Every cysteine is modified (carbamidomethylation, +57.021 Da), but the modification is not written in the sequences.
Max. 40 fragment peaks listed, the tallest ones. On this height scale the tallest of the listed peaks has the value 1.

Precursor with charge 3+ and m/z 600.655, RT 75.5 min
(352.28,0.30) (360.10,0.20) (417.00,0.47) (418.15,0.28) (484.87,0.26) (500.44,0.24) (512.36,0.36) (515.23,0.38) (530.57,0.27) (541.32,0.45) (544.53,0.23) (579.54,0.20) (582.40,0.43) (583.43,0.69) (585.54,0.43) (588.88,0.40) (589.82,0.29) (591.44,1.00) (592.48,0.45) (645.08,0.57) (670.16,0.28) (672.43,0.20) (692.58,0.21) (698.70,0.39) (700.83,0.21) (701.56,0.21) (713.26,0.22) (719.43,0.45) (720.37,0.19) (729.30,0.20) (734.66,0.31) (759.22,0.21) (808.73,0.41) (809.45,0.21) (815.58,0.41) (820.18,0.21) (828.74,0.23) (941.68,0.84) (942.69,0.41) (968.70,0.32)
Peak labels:
ion	m/z
y5	591.44
y6 +Q	719.43
y7++ +L	417.00
y9++ +QV	530.57
y11++ +TQ	645.08
y12++ +L	701.56
y13++ +D	759.22
y14++ +L	815.58
b5	512.36
b9	968.70
b9++	484.87
b10++ +L	541.32
b12++ +QE	670.16
b13++ +E	734.66
y12-H2O++	692.58
y5 M+1	592.48
y6 M+1	720.37
First choice: GLLDLTQQVLQEEGTR
Assignment confidence: confident, 99%
Modified residues: none; Monoisotopic mass: 1798.9425 Da; Cleavages seen: 10 of 15; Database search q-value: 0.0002; Protein match: Mitochondrial thiamine pyrophosphate carrier (Slc25a19, Q9DAM5); Location: 264-279; Organism: Mus musculus; Measured neutral mass: 1798.943 Da

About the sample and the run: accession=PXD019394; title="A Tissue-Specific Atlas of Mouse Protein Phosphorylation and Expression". Organism: Mus musculus. Conditions of this sample: run type: fraction series; material: brain; extract: whole proteome, in-gel tryptic digest; fraction: 10. Proteolysis: trypsin. The peptide ions were fragmented by CID; the mass spectrometer was LTQ Orbitrap. Expect fragment mass errors of up to 0.5 m/z.